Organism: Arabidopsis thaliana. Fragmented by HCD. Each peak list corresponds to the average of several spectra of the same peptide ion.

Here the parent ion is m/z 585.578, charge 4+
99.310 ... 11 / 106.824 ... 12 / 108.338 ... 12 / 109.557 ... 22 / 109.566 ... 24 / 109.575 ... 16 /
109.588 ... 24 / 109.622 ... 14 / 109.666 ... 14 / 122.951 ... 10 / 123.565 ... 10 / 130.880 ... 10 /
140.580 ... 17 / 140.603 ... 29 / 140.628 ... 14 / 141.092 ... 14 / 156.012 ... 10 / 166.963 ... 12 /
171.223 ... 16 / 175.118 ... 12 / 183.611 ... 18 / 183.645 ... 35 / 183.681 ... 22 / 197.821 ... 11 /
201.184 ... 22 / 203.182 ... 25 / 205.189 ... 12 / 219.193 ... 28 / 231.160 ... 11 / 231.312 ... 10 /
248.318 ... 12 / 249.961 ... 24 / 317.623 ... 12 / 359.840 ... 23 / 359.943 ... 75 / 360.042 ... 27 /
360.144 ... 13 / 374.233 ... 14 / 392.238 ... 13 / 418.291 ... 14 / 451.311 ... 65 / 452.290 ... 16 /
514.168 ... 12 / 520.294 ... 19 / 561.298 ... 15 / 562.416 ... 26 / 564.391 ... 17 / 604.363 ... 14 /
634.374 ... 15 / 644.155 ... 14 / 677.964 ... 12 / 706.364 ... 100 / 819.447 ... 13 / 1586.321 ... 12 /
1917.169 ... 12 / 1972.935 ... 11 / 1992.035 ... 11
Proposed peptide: (itraq8)-SAGADIVGSDDLIEQIK(itraq8)
Estimated probability: 0.90
Other contenders: none found
Elemental formula: C87[13C]14H171N25[15N]2O35 | Monoisotopic mass: 2338.2841 Da | Backbone bonds with an ion: 6 of 16 | From protein: Large ribosomal subunit protein uL1c (RPL1, Q9LY66) | Location: 197-213 | Protein's organism: Arabidopsis thaliana
Peak labels:
- y1+, 451.311
- y2+, 564.391
- b1+, 392.238
- b3+, 520.294
- b5+, 706.364
- b6+, 819.447